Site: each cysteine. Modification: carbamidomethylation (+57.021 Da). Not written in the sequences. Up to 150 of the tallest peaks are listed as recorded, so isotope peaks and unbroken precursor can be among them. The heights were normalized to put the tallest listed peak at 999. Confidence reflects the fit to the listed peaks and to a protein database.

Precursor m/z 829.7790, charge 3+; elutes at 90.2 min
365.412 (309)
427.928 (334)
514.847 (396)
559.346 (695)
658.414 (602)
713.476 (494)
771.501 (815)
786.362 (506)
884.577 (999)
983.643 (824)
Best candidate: AATAQDDITGDGTTSVVLLVGELLK
Estimated confidence: 90%
Competing matches: none
Modifications: none
Calculated monoisotopic mass: 2486.3116 Da
Mass error: +1.4 ppm
Share of listed intensity explained: 74%
Cleavages seen: 6 of 24
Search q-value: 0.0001
Protein: T-complex protein 1 subunit zeta (ASPBRDRAFT_177973, A0A1L9UK54)
Protein positions: 80-104
Measured neutral mass: 2486.315 Da
Order not shown by the fragments: A1-I8, T9-V16, G21-K25
What each peak is: 559.346 y5, 658.414 y6, 771.501 y7, 786.362 b8, 884.577 y8, 983.643 y9

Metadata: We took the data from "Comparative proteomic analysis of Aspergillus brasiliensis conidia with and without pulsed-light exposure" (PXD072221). Sample species: Aspergillus brasiliensis CBS 101740. Proteins briefly migrated in SDS-PAGE, excised as a single band, cysteines alkylated, trypsin digested; label-free LC-MS/MS on a Q Exactive HF. Conditions of this sample: strain: CBS 101740; material: conidia; treatment: untreated control; dose: 0 J/cm2. The digest was prepared with trypsin. Acquisition instrument: Q Exactive HF.